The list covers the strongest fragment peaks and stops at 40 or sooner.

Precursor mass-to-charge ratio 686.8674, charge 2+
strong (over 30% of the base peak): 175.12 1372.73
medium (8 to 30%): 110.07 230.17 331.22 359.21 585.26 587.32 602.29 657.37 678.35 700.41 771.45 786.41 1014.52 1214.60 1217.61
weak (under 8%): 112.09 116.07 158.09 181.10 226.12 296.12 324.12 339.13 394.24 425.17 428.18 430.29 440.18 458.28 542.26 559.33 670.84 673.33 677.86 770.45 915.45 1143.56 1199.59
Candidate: [TMT6plex]-EVELAPGASDR
Reliability: 0.99
Competing matches: none in contention
Modifications: a TMT 6/10/11-plex tag on the N-terminus; Calculated mass: 1371.7197 Da; Share of listed intensity explained: 75%; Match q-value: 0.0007; Protein match: Protein-glutamine gamma-glutamyltransferase K (TGM1, P22735); Organism: Homo sapiens; Order taken from the database: P6-D10
Marked peaks: 112.09 = Imm-R-17; 158.09 = y1-17; 175.12 = y1; 226.12 = int(APG); 230.17 = whole tag; 331.22 = a1; 359.21 = b1; 428.18 = int(PGASD); 430.29 = a2; 458.28 = b2; 559.33 = a3; 585.26 = y6-17; 587.32 = b3; 602.29 = y6; 673.33 = y7; 677.86 = precursor-18^2; 678.35 = precursor-17^2; 700.41 = b4; 771.45 = b5; 786.41 = y8; 915.45 = y9; 1014.52 = y10; 1372.73 = precursor

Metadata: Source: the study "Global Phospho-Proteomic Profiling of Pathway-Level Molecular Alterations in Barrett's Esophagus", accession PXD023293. The sample derives from Homo sapiens. Sample details: material: esophageal biopsy; multiplexed: Barrett's esophagus, paired adjacent normal and non-Barrett's control biopsies. Proteins were subjected to digestion with trypsin. The instrument was Q Exactive HF-X. Fragment m/z values are singly charged equivalents where a charge could be assigned, and as recorded otherwise.